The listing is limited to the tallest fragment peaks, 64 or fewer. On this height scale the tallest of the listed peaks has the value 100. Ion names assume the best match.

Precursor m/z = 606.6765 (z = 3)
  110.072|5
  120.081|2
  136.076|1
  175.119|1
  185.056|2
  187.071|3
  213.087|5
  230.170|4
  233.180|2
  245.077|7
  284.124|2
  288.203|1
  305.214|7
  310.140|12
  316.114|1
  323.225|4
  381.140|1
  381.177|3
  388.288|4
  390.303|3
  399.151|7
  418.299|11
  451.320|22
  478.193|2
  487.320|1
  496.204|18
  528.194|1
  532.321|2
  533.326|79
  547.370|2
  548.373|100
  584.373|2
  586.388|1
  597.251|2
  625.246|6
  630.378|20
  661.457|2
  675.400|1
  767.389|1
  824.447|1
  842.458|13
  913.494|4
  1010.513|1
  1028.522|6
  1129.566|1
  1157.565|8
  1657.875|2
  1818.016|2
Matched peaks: 451.320 is y1+, 548.373 is y2+, 661.457 is y3+, 418.299 is b1+, 533.326 is b2+, 630.378 is b3+, 842.458 is b5+, 913.494 is b6+, 1028.522 is b7+, 1157.565 is b8+, 824.447 is b5-H2O+, 1010.513 is b7-H2O+, 390.303 is a1+, 1129.566 is a8+, 1818.016 is precursor+, 187.071 is int(DA), 213.087 is int(DP), 245.077 is int(DE), 284.124 is int(PDA), 310.140 is int(DPP), 316.114 is int(ADE), 381.177 is int(PPDA), 399.151 is int(PDAD), 496.204 is int(PPDAD), 528.194 is int(PDADE), 625.246 is int(PPDADE), 305.214 is intact tag
Sequences that fit:
  [TMTpro]-LDPPDADELPK[TMTpro] (0.99)
Modified residues: a TMTpro tag on the N-terminus and a TMTpro tag on K11; Bonds covered: 9 of 10; Protein's organism: Python bivittatus; Residues the ladder does not order: P4-D5

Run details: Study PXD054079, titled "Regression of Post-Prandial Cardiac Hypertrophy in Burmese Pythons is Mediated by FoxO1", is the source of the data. Species of origin: Python bivittatus. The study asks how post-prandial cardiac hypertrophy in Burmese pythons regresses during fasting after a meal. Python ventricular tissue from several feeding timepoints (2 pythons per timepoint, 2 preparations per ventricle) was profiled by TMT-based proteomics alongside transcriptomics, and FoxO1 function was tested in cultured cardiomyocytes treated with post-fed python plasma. Recorded for this sample: material: heart ventricle tissue; mixed: pooled feeding timepoints (TMT multiplex). For digestion, trypsin was used. Instrument used: Q Exactive HF-X. Processing: isotope clusters collapsed and converted to charge 1; other peaks left as measured.